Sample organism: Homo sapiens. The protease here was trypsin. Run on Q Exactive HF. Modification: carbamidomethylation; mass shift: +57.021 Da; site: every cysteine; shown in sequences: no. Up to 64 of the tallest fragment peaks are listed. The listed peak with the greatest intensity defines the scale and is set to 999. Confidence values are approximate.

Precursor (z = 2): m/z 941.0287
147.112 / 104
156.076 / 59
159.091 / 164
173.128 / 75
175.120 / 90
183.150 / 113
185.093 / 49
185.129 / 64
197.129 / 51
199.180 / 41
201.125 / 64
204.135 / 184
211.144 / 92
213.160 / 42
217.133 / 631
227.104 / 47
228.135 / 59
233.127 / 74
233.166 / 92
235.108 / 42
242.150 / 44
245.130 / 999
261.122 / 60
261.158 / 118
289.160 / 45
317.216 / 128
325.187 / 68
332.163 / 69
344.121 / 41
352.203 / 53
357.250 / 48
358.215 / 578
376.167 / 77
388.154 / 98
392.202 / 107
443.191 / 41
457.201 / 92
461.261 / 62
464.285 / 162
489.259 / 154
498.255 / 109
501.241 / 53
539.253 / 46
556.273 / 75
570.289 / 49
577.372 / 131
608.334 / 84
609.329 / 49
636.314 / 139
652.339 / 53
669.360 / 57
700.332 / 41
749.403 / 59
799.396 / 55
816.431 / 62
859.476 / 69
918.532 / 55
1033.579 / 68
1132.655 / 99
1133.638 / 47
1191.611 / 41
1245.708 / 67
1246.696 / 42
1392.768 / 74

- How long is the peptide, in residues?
  Residues: 16.

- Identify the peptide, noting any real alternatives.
  1. PFLMFIVDNNILFLGK | 90%

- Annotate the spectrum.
  245.130 b2; 217.133 a2; 358.215 b3; 204.135 y2; 464.285 y4; 489.259 b4; 636.314 b5; 577.372 y5; 317.216 y3; 261.158 internal-FL; 392.202 internal-FLM; 147.112 y1; 1132.655 y10; 233.166 internal-FL-CO; 457.201 internal-DNNI; 1392.768 y12; 1033.579 y9; 1245.708 y11; 749.403 b6; 228.135 internal-NI; 918.532 y8; 213.160 internal-IV; 443.191 internal-VDNN; 344.121 internal-DNN

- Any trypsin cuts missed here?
  None were missed.